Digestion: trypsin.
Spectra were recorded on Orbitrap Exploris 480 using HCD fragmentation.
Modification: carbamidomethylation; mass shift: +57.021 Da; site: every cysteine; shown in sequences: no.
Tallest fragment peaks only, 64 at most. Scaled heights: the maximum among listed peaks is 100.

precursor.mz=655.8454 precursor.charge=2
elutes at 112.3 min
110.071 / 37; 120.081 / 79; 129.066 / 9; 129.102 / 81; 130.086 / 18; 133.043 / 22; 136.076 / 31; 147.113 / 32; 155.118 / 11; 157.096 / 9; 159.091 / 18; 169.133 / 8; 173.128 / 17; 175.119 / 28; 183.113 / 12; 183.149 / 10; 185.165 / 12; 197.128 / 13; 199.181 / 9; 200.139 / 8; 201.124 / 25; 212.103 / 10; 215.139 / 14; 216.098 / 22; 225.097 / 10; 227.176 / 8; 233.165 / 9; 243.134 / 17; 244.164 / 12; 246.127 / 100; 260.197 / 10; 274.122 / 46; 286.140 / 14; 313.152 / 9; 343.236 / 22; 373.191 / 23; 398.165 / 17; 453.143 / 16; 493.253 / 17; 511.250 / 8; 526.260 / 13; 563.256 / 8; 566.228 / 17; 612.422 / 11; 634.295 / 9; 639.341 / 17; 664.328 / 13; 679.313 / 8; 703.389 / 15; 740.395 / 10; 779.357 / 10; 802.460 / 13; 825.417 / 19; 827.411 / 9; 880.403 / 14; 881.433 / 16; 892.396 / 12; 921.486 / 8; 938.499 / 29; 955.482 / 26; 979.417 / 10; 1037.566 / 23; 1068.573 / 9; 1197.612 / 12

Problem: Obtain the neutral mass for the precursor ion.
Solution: 1309.676 Da; that is (m/z − 1.00728) times 2.

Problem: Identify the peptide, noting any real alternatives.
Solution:
  CLVLCYELLK	99%

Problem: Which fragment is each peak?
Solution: y1-H2O = 129.102 | y1-NH3 = 130.086 | a1 = 133.043 | imm(Y) = 136.076 | y1 = 147.113 | a2 = 246.127 | y2 = 260.197 | b2 = 274.122 | b3 = 373.191 | int. CYE = 453.143 | int. LCYE = 566.228 | y6 = 825.417 | y7 = 938.499 | y8 = 1037.566

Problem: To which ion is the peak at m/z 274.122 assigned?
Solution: The peak at m/z 274.122 belongs to b2, i.e. the first 2 residues (CL), charge 1+.

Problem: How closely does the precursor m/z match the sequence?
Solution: Theory gives m/z 655.8460; the error is then -0.9 ppm.

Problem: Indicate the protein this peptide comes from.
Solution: Non-SMC condensin I complex, subunit G (Ncapg, E9PWG6), residues 558 to 567.

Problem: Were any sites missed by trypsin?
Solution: No, none.